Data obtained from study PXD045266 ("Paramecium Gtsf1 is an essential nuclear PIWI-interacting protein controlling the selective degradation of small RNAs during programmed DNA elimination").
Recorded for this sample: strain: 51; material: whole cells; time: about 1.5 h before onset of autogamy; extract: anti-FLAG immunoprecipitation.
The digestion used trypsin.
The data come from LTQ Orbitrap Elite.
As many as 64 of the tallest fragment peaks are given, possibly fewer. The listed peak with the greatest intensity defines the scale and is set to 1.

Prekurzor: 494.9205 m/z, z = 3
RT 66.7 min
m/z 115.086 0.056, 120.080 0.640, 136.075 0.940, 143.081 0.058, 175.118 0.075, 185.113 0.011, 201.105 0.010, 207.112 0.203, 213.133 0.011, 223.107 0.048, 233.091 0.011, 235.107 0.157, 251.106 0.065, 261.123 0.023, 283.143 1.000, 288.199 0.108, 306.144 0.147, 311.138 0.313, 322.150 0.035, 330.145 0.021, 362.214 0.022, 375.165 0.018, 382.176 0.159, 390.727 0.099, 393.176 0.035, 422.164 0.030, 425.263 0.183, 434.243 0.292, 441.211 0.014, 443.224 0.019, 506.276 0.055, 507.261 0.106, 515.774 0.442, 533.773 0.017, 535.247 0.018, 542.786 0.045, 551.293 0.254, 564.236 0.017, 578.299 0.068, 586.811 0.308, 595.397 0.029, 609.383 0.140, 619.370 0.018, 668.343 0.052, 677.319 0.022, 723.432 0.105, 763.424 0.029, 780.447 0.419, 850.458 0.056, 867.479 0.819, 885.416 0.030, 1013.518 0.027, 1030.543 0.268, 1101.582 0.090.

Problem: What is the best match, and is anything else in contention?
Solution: {"FYAAYSGNIAHLR": 0.99}

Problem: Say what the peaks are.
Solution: 283.143 -> a2; 136.075 -> imm(Y); 867.479 -> y8; 120.080 -> imm(F); 515.774 -> y9^2; 780.447 -> y7; 311.138 -> b2; 586.811 -> y11^2; 434.243 -> y8^2; 1030.543 -> y9; 551.293 -> y10^2; 207.112 -> internal YA-CO; 425.263 -> y3; 382.176 -> b3; 235.107 -> internal YA; 306.144 -> internal YAA; 609.383 -> y5; 288.199 -> y2; 507.261 -> y9-NH3^2; 723.432 -> y6; 390.727 -> y7^2; 1101.582 -> y10; 175.118 -> y1; 578.299 -> y11-NH3^2; 143.081 -> internal AA; 850.458 -> y8-NH3; 115.086 -> internal AA-CO; 668.343 -> y12^2; 393.176 -> internal AAYS; 422.164 -> internal YSGN; 763.424 -> y7-NH3; 1013.518 -> y9-NH3; 362.214 -> y6^2; 213.133 -> y3^2

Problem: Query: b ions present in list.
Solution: b2 and b3.

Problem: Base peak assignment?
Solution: The ion a2 accounts for m/z 283.143: the first 2 residues (FY), charge 1+, minus CO.

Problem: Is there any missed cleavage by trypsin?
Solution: There are none.

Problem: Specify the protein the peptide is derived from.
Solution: Uncharacterized protein (POCTA_138.1.T0090058, A0A8S1SCR8, Paramecium octaurelia), residues 5336 to 5348; it is shared, with other genes numbering 1.